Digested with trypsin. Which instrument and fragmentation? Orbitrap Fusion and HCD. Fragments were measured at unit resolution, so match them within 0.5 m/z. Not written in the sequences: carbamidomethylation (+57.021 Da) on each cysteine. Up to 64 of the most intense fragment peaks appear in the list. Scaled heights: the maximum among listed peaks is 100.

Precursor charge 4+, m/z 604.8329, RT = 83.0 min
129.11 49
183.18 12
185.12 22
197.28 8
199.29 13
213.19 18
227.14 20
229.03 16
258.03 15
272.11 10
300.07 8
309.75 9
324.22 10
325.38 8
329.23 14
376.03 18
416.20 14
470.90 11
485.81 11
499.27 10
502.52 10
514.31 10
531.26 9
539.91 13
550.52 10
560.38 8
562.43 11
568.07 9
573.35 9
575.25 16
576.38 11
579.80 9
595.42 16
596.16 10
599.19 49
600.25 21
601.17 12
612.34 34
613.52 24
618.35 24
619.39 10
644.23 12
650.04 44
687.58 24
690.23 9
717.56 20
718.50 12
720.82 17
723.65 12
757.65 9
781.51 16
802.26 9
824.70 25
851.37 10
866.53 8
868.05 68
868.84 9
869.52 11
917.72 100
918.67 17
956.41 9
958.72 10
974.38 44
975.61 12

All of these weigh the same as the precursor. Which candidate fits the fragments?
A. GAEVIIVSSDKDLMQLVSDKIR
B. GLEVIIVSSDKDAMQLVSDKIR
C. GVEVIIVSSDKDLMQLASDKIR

A, peptide GAEVIIVSSDKDLMQLVSDKIR. Counting the matched b and y ions gives 18 for A, 7 for B and 5 for C.

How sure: 99%
Peak annotations: y16++ 917.72, y15++ 868.05, b12-H2O++ or b12-NH3++ 599.19, b2 129.11, y17+++ 650.04, y17++ 974.38, y16+++ 612.34, y14++ 824.70, y5 618.35, y6 717.56, b3 258.03, y3 416.20, y12++ 723.65, y6 M+1 718.50, y5 M+1 619.39, b11++ 550.52, y8 958.72, y4-NH3 514.31, y4 531.26